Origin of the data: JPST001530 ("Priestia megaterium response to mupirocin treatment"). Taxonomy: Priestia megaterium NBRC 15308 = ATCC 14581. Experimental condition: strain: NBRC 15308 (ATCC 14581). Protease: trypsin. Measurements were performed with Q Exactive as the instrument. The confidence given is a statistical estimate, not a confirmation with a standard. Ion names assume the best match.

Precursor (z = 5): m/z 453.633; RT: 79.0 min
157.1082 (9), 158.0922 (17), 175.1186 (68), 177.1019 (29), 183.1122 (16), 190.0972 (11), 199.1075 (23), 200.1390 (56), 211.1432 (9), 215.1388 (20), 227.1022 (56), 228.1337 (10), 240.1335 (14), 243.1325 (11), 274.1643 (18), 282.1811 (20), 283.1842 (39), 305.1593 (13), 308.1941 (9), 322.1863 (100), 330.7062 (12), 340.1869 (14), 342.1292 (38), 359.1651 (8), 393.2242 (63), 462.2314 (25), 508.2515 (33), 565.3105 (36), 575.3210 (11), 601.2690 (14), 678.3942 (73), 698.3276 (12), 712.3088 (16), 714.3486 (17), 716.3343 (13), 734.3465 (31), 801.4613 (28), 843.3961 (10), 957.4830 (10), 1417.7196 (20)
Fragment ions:
  175.1186 y1 +R
  322.1863 y2 +F
  393.2242 y3 +A
  508.2515 y4 +D
  734.3465 y6 +PE
  462.2314 b4
  575.3210 b5 +I
  1417.7196 b12
  157.1082 y1-H2O
  158.0922 y1-NH3
  305.1593 y2-NH3
  716.3343 y6-H2O
  359.1651 y6-NH3^2+
  957.4830 y16-H2O^2+
  177.1019 a2
  199.1075 internal PE-CO
  211.1432 internal LP
  215.1388 internal EI-CO
  227.1022 internal PE
  243.1325 internal EI
  340.1869 internal LPE
  342.1292 internal PED
Interpretation: GFKEILEGKYDHLPEDAFR
Estimated probability: 0.90
PTMs: none; Elemental formula: C104H154N26O31; Calculated monoisotopic mass: 2263.1273 Da; Explained intensity: 60%; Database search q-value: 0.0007; Organism: Priestia megaterium; Order not fixed by the main ion series: G1-E4, L6-H12, P14-E15